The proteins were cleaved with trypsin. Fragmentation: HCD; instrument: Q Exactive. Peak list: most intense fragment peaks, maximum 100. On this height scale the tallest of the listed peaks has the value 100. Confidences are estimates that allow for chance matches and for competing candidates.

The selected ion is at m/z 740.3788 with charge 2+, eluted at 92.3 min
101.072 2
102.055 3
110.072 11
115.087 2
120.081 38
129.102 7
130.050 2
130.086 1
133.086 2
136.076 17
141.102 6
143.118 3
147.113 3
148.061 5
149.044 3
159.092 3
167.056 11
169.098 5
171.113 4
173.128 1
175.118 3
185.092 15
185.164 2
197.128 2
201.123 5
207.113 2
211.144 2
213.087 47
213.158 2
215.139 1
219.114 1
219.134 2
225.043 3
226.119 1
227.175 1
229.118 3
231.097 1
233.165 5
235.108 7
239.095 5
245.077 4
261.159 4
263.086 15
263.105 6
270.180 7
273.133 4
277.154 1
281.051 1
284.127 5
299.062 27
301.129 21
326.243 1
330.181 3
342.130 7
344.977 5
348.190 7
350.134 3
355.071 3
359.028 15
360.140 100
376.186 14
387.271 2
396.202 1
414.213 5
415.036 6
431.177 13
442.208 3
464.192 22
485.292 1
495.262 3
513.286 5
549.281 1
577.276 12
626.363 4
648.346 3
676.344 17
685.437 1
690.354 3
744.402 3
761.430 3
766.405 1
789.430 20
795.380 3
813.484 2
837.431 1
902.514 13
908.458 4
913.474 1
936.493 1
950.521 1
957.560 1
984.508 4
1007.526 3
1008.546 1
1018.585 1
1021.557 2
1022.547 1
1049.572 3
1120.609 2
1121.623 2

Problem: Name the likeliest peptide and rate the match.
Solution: YHYLVLLFAPDE - 99%

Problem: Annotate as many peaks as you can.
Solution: {"102.055": "immonium E", "110.072": "immonium H", "120.081": "immonium F", "130.050": "y1-H2O", "136.076": "immonium Y", "141.102": "AP-CO internal", "148.061": "y1", "169.098": "AP internal", "185.092": "PD-CO internal", "185.164": "LV-CO internal", "213.087": "PD internal", "213.158": "LV internal", "219.114": "FA internal", "227.175": "LL internal", "233.165": "LF-CO internal", "245.077": "y2-H2O", "261.159": "LF internal", "263.086": "y2", "273.133": "a2", "277.154": "YL internal", "301.129": "b2", "326.243": "LVL internal", "342.130": "y3-H2O", "360.140": "y3", "414.213": "HYL internal", "431.177": "y4", "464.192": "b3", "549.281": "a4", "577.276": "b4", "648.346": "a5", "676.344": "b5", "761.430": "a6", "789.430": "b6", "902.514": "b7", "1049.572": "b8", "1120.609": "b9"}

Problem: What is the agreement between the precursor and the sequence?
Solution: Theoretical m/z = 740.3796, thus error = -1.0 ppm.

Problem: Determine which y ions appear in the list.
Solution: y1, y2, y3 and y4.